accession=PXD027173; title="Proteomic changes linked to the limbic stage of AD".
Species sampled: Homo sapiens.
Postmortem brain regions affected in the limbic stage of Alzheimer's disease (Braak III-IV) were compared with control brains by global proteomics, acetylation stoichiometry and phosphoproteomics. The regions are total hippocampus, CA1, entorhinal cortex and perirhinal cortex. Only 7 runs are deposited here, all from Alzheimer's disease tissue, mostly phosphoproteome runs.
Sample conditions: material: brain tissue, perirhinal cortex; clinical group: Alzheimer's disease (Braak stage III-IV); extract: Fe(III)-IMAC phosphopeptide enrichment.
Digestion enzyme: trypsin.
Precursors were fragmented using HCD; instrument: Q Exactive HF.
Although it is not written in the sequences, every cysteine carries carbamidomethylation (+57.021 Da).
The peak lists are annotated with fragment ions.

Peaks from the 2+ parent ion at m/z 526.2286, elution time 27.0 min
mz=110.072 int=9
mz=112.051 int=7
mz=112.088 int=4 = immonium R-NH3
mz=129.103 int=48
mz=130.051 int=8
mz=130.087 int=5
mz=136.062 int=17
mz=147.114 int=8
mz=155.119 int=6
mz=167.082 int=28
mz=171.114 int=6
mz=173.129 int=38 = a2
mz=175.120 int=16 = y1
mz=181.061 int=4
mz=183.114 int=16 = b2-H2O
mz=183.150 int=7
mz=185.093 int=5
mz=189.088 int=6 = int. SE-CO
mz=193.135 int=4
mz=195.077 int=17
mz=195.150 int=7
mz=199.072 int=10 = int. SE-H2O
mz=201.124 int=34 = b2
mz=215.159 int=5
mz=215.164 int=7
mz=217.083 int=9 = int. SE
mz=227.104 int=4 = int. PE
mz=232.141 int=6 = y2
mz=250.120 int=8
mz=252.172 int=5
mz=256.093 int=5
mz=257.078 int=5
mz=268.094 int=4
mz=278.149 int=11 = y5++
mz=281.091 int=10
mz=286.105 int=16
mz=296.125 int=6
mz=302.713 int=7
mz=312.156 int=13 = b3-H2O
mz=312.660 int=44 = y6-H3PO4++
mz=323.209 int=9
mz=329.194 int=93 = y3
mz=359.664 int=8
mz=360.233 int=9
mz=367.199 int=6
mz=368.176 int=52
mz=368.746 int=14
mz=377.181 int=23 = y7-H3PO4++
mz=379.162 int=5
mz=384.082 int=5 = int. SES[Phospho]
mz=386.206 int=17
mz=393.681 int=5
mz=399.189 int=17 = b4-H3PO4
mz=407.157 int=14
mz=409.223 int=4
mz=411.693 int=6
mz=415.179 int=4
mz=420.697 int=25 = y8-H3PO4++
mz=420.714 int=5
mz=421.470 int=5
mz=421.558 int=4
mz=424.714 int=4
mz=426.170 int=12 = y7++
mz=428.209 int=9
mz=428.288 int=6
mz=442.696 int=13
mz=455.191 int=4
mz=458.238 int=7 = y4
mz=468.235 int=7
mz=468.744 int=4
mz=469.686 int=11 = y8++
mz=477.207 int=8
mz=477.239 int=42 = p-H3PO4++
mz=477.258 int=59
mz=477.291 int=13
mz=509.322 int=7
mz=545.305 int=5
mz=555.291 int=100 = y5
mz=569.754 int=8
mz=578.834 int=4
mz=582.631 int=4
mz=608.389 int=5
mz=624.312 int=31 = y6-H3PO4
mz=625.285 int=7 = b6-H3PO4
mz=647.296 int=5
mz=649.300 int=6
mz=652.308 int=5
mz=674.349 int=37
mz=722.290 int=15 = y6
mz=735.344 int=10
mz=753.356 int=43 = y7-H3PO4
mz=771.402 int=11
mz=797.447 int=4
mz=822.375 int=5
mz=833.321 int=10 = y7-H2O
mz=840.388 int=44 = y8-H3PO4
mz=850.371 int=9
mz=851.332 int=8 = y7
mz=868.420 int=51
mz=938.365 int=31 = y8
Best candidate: LSES[Phospho]PEPGR
Confidence: 99%
PTMs: phosphorylation on S4
Chemical formula: C40H67N12O19P
Theoretical neutral mass: 1050.4383 Da
Precursor mass error: +4.1 ppm
Explained intensity: 50%
Bond coverage: 8 of 8
Residues the ladder does not order: none